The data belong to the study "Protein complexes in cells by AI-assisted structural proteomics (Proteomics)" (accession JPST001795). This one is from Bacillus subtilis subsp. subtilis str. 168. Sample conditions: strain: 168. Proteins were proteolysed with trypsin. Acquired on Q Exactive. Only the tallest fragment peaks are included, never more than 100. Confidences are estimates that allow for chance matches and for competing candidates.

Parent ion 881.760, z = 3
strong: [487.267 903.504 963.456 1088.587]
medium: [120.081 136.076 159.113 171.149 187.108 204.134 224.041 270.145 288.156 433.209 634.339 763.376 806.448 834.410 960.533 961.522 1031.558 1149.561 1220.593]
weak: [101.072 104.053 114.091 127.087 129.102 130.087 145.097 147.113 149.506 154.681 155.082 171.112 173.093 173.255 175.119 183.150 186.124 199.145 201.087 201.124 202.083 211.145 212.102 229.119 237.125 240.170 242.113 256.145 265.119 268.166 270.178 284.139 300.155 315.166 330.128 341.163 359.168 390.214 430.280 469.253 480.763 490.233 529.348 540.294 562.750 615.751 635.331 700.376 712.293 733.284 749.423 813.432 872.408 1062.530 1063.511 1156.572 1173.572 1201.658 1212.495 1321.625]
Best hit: SVTYGPLLTDGSMTASVEAEFPWGK 99%
Mods: none; Calculated monoisotopic mass: 2642.2574 Da; Stretches of unproven order: S1-V2, Y4-M13
Identified fragments: 147.113 y1, 204.134 y2, 390.214 y3, 487.267 y4, 634.339 y5, 763.376 y6, 834.410 y7, 963.456 y8, 1062.530 y9, 1149.561 y10, 1220.593 y11, 1321.625 y12, 187.108 b2, 288.156 b3, 129.102 y1-H2O, 130.087 y1-NH3, 186.124 y2-H2O, 469.253 y4-H2O, 270.145 b3-H2O, 433.209 b4-H2O, 490.233 b5-H2O, 700.376 b7-H2O, 1173.572 b12-H2O, 159.113 a2, 127.087 internal GP-CO, 145.097 internal TA-CO, 155.082 internal GP, 173.093 internal TA, 183.150 internal PL-CO, 201.087 internal EA, 201.124 internal VT, 211.145 internal PL, 229.119 internal VE, 237.125 internal TY-CO, 256.145 internal PW-CO, 265.119 internal TY, 268.166 internal GPL, 284.139 internal PW, 300.155 internal VEA, 330.128 internal EAE, 341.163 internal PWG, 104.053 immonium M, 120.081 immonium F, 136.076 immonium Y